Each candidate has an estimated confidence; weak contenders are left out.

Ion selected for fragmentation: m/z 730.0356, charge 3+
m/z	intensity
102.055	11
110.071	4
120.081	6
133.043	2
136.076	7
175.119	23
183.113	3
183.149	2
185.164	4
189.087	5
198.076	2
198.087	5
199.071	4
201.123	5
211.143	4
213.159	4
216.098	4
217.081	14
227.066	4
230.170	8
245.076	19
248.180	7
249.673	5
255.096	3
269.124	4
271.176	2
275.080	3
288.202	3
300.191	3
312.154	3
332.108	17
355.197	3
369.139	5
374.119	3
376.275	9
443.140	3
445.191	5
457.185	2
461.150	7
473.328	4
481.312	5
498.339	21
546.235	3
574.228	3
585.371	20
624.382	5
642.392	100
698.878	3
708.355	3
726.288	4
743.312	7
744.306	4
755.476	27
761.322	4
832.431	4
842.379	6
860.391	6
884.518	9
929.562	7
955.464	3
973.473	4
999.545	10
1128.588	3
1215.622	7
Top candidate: GGTANC[Carbamidomethyl]TVVISEDEIGSPLIR (confident, 99%)
Modifications: carbamidomethylation on C6
Elemental formula: C91H154N26O34S
Monoisotopic mass: 2187.0841 Da
Precursor mass error: +0.4 ppm
Share of listed intensity explained: 81%
Cleavages seen: 13 of 20
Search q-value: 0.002
Organism: Oceanidesulfovibrio marinus
Order taken from the database: G1-T3, A4-V8, P18-L19
Peak annotations:
102.055	11	immonium E
110.071	4	unknown
120.081	6	unknown
133.043	2	immonium C(cam)
136.076	7	unknown
175.119	23	y1
183.113	3	internal TV-H2O
183.149	2	internal PL-CO
185.164	4	internal VI-CO
189.087	5	internal SE-CO
198.076	2	unknown
198.087	5	b3-H2O
199.071	4	internal SE-H2O
201.123	5	internal TV
211.143	4	internal PL
213.159	4	internal VI
216.098	4	b3
217.081	14	internal SE
227.066	4	internal ED-H2O
230.170	8	unknown
245.076	19	internal ED
248.180	7	unknown
249.673	5	y4^2
255.096	3	unknown
269.124	4	b4-H2O
271.176	2	y2-NH3
275.080	3	internal NC[Carbamidomethyl]
288.202	3	y2
300.191	3	internal TVV
312.154	3	unknown
332.108	17	internal SED
355.197	3	internal IGSP
369.139	5	unknown
374.119	3	internal EDE
376.275	9	unknown
443.140	3	unknown
445.191	5	internal ISED
457.185	2	unknown
461.150	7	internal SEDE
473.328	4	unknown
481.312	5	y4-NH3
498.339	21	y4
546.235	3	unknown
574.228	3	unknown
585.371	20	y5
624.382	5	y6-H2O
642.392	100	y6
698.878	3	unknown
708.355	3	unknown
726.288	4	unknown
743.312	7	b8-H2O
744.306	4	unknown
755.476	27	y7
761.322	4	b8
832.431	4	unknown
842.379	6	b9-H2O
860.391	6	b9
884.518	9	y8
929.562	7	unknown
955.464	3	b10-H2O
973.473	4	b10
999.545	10	y9
1128.588	3	y10
1215.622	7	y11

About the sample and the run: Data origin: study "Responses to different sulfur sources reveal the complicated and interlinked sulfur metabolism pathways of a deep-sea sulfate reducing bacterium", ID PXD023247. Biological source: Oceanidesulfovibrio marinus. Conditions of this sample: run type: fraction series; strain: CS1; material: cells. Enzyme: trypsin. The instrument was Q Exactive Plus, and the fragmentation method was HCD.